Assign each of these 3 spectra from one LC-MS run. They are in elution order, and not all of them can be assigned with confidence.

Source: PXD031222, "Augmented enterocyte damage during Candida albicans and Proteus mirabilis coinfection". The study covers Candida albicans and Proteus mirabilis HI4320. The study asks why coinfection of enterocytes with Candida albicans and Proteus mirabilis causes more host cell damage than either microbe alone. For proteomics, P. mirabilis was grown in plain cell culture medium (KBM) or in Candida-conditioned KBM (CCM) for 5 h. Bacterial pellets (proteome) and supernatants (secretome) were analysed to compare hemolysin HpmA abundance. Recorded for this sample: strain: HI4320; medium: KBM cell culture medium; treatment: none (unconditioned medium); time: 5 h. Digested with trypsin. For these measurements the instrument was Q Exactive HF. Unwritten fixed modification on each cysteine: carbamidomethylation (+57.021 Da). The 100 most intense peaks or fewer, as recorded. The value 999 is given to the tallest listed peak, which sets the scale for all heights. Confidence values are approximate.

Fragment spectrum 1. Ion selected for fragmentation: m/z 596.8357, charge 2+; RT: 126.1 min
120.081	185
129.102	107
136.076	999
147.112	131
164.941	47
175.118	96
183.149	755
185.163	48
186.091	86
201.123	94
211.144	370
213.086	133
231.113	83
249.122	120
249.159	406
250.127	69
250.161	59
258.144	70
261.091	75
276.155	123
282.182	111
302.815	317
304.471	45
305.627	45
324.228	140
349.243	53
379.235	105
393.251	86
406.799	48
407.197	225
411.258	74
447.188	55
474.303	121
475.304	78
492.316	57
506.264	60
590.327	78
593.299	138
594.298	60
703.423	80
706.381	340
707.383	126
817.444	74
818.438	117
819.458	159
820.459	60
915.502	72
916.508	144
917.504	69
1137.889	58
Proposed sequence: IYPILSVMEK
ID confidence: confident, 99%
Calculated mass: 1191.6573 Da
Matched intensity: 67%
Cleavages seen: 8 of 9
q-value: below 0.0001
Organism: Proteus mirabilis
Assigned peaks: 129.102 y1-H2O; 136.076 imm. Y; 147.112 y1; 183.149 PI-CO internal; 201.123 LS internal; 211.144 PI internal; 249.159 a2; 250.161 a2 M+1; 258.144 y2-H2O; 261.091 ME internal; 276.155 y2; 324.228 PIL internal; 407.197 y3; 411.258 PILS internal; 447.188 SVME internal; 506.264 y4; 593.299 y5; 594.298 y5 M+1; 706.381 y6; 707.383 y6 M+1; 819.458 y7; 820.459 y7 M+1; 916.508 y8; 917.504 y8 M+1

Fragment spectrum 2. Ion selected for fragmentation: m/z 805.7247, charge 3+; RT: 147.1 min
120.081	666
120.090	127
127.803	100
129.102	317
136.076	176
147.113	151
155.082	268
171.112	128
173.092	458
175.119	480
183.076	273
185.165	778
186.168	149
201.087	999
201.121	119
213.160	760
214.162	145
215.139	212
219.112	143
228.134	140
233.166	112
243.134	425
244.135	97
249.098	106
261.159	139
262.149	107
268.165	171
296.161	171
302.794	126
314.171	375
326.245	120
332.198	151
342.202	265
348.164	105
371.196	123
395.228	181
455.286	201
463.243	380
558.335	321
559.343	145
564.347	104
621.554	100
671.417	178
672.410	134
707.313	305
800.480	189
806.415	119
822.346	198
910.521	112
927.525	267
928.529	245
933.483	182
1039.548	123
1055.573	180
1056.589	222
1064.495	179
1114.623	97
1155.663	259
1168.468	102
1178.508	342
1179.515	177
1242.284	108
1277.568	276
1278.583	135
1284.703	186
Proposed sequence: EALVAFLEQHVDQLDEDCKR
ID confidence: probable, 90%
Calculated mass: 2414.1536 Da
Matched intensity: 37%
Cleavages seen: 8 of 19
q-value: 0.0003
Organism: Proteus mirabilis
Assigned peaks: 120.081 imm. F; 173.092 a2; 175.119 y1; 183.076 b2-H2O; 201.087 b2; 296.161 b3-H2O; 314.171 b3; 332.198 AFL internal; 371.196 LEQ internal; 395.228 b4-H2O; 463.243 y3; 707.313 y5; 822.346 y6; 1178.508 y9; 1179.515 y9 M+1; 1277.568 y10
Probably co-isolated: LVLEVQQQLGGGIVR [z=2] - 213.160 b2; 326.245 b3; 455.286 b4; 558.335 y6; 671.417 y7

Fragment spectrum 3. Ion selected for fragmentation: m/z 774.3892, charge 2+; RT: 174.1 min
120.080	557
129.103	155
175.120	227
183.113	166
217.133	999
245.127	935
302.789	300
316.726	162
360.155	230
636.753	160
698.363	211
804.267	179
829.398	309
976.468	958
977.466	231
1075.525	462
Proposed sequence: LDPFVFMFGVGYR
ID confidence: likely, 75%
Close rivals: IDPFVFMFGVGYR [unlikely, 15%]
The I/L forms fit the peaks equally well.
Assigned peaks (top candidate): 120.080 imm. F; 175.120 y1; 217.133 PF-CO internal; 245.127 PF internal; 360.155 DPF internal; 698.363 y6; 829.398 y7; 976.468 y8; 977.466 y8 M+1; 1075.525 y9